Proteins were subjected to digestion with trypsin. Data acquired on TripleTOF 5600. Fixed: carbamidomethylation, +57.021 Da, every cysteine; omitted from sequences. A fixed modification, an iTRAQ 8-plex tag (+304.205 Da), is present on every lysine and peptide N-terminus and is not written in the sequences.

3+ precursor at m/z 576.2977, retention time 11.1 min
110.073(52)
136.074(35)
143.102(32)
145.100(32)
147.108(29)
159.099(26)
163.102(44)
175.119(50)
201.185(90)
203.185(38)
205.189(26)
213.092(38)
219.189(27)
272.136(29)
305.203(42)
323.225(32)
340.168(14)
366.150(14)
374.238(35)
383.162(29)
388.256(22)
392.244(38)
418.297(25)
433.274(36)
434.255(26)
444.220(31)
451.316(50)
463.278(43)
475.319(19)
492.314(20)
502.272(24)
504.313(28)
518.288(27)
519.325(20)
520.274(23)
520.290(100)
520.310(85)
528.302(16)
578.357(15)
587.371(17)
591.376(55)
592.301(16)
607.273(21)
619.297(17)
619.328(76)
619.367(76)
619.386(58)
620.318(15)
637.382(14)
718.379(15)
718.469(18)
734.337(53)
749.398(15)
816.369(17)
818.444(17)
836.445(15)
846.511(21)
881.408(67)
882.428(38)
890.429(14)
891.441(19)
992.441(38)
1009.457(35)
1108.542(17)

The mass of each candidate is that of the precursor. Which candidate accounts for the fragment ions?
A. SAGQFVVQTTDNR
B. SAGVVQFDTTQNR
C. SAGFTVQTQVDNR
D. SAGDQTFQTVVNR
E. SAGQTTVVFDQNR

Answer B: SAGVVQFDTTQNR.

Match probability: 99%
Ion assignments:
- 175.12: y1
- 272.14: y2-NH3
- 392.24: b1
- 463.28: b2
- 492.31: a3
- 518.29: y4
- 520.31: b3
- 591.38: a4
- 619.33: y5
- 619.37: b4
- 734.34: y6
- 846.51: b6
- 881.41: y7
- 992.44: y8-NH3
- 1009.46: y8
- 1108.54: y9